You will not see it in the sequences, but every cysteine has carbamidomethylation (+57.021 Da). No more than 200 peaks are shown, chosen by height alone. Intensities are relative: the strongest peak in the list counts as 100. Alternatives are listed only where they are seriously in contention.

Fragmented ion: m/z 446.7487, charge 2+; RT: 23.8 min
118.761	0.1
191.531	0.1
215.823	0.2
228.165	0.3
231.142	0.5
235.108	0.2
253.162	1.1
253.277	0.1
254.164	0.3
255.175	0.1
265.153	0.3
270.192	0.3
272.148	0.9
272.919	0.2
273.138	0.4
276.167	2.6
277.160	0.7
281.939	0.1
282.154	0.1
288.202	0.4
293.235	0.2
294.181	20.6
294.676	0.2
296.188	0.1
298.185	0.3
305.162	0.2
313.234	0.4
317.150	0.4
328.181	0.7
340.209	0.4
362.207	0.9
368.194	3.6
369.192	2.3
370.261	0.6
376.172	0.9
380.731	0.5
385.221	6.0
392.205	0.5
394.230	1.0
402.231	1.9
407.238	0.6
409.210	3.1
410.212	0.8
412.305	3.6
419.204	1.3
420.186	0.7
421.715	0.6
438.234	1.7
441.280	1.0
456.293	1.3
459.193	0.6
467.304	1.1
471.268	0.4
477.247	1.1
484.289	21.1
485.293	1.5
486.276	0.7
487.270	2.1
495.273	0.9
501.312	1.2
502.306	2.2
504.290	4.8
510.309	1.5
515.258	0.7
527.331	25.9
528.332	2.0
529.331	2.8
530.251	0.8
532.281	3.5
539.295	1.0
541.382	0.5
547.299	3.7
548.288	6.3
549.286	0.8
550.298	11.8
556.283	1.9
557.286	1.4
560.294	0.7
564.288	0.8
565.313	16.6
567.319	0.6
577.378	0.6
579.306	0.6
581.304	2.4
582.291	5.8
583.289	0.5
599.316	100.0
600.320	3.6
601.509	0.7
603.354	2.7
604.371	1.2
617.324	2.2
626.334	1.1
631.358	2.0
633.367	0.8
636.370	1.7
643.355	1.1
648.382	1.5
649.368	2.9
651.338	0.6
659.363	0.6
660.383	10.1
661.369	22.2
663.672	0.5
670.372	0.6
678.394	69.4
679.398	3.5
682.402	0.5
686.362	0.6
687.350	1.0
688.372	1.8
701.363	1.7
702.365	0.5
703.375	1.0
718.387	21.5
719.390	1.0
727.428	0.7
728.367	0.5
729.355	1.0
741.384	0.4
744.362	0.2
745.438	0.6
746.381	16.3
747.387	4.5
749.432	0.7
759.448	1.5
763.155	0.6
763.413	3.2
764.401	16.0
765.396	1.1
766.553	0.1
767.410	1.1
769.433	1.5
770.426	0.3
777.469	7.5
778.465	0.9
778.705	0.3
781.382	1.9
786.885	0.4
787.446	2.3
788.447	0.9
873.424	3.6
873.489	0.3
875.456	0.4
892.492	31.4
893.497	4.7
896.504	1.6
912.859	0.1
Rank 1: DVLRDFK 99%
Mods: none
Formula: C40H65N11O12
Precursor error: +1.6 ppm
Intensity explained: 70%
Backbone bonds with an ion: 6 of 6
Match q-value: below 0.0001
From protein: RagB/SusD domain protein (Fjoh_0404, A5FMX2)
Fragment ions: 599.316 b5 | 678.394 y5 | 892.492 precursor | 661.369 y5-NH3 | 718.387 a6 | 484.289 b4 | 294.181 y2 | 565.313 y4 | 746.381 b6 | 660.383 y5-H2O | 777.469 y6 | 548.288 y4-NH3 | 385.221 int LRD | 582.291 b5-NH3 | 893.497 precursor M+1 | 747.387 b6 M+1 | 547.299 y4-H2O | 600.320 b5 M+1 | 679.398 y5 M+1 | 409.210 y3 | 581.304 b5-H2O | 438.234 precursor-NH3 2+ | 759.448 y6-H2O | 485.293 b4 M+1 | 456.293 a4 | 419.204 int RDF | 719.390 a6 M+1 | 729.355 b6-NH3 | 549.286 y4-NH3 M+1 | 410.212 y3 M+1 | 277.160 y2-NH3 | 328.181 b3 | 583.289 b5-NH3 M+1 | 728.367 b6-H2O | 270.192 int LR

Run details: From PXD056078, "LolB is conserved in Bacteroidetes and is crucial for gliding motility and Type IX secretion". Species sampled: Flavobacterium johnsoniae. Proteins were digested with trypsin. The experiment used timsTOF Pro as its mass spectrometer.